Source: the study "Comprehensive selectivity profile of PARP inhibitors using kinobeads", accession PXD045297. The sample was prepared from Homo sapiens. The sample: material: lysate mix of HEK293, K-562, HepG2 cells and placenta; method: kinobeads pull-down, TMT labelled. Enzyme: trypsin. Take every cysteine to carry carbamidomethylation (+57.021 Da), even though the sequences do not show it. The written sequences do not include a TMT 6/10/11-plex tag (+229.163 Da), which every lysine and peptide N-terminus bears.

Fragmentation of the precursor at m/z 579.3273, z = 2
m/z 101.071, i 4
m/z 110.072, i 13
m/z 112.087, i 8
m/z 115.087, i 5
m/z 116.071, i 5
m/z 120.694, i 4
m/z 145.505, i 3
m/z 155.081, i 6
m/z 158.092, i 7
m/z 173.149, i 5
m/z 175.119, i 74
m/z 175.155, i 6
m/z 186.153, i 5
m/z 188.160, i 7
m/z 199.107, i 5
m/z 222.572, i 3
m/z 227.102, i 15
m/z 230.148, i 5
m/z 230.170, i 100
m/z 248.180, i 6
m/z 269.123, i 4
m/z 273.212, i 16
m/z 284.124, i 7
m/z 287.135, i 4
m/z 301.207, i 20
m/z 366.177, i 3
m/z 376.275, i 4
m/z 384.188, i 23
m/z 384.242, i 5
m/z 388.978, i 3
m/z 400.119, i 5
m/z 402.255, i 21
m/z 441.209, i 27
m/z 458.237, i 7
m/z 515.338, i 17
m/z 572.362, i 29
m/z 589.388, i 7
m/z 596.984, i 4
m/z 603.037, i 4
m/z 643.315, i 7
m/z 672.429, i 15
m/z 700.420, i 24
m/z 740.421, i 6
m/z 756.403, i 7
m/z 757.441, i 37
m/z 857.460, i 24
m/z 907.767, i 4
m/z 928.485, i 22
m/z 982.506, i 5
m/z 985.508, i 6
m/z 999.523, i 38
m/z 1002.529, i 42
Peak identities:
mz,ion
175.119,y1 +R
458.237,y4 +GPE
643.315,y6 +GQ
756.403,y7 +L
301.207,b1 +A
402.255,b2 +T
515.338,b3 +L
572.362,b4 +G
700.420,b5 +Q
757.441,b6 +G
158.092,y1-17
287.135,y2-17
384.188,y3-17
441.209,y4-17
384.242,b2-18
740.421,b6-17
273.212,a1
672.429,a5
155.081,int(GP)
199.107,int(PE-28)
227.102,int(PE)
284.124,int(GPE)
101.071,Q immonium
112.087,R-17 immonium
230.170,tag ion
Likeliest peptide: ATLGQGPER
ID confidence: confident, 99%
Molecular formula: C46[13C]4H85N14[15N]O16
Precursor mass error: -0.2 ppm
Backbone bonds with an ion: 7 of 8
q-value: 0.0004
Organism: Homo sapiens
Neutral mass: 1156.640 Da
Peptide ends: one end was not made by the enzyme
Order taken from the database: P7-E8